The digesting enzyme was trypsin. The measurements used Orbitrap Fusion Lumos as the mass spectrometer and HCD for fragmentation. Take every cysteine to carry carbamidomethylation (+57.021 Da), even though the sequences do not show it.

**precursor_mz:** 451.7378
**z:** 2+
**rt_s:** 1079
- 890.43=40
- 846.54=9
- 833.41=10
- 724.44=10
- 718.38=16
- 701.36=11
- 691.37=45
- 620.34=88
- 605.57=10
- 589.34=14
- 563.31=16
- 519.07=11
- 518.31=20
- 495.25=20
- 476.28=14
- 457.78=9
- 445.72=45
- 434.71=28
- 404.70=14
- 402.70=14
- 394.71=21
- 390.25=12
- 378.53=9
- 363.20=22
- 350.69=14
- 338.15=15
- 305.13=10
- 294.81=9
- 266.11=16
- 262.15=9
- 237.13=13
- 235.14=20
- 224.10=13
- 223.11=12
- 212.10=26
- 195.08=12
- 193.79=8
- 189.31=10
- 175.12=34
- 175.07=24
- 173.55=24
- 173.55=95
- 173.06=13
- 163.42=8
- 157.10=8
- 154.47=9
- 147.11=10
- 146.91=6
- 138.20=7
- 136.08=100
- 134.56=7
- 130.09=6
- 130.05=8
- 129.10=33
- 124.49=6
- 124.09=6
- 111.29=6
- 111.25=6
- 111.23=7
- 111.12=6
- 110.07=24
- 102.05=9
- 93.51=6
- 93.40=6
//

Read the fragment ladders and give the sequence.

The precursor appears at m/z 451.7378 with charge 2+; its neutral mass is 901.461 Da.

y series (read from the C-terminus; start 19.018, water plus a proton):
y1 175.12: +156.10 = R
y2 262.15: +87.03 = S
y3 363.20: +101.05 = T
y4 476.28: +113.08 = L/I
y5 563.31: +87.03 = S
y6 620.34: +57.03 = G
y7 691.37: +71.03 = A
Taking the last y ion from MH+ leaves 211.10 = a gap that may be N + P (this step gives no order)

Sequence with mass gaps: <211.10>AGSLTSR. Leu and Ile weigh the same, so both are written L.

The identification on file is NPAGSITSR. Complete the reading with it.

211.10 = NP (calculated 211.096)
Whole peptide: calculated 901.462 Da, measured 901.461.

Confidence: near certain
Identified fragments:
175.12	y1
195.08	b2-17
212.10	b2
262.15	y2
266.11	b3-17
363.20	y3
394.71	y8^2
476.28	y4
563.31	y5
620.34	y6
691.37	y7